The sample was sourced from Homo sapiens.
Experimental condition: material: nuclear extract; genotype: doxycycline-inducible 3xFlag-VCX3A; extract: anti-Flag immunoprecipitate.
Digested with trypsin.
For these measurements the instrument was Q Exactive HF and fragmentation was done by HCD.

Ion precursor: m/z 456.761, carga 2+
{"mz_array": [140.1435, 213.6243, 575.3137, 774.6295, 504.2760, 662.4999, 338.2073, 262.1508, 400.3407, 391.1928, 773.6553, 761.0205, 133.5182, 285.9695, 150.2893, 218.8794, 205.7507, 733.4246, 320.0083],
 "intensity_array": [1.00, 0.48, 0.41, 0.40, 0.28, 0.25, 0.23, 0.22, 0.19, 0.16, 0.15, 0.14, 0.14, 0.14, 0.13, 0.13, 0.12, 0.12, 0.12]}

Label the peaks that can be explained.
262.1508	y2
391.1928	y3
504.2760	y4
575.3137	y5
338.2073	b3

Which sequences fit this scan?
[Gln->pyro-Glu]-QLLALESR, probability 99%

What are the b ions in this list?
b3.

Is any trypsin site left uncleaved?
None were missed.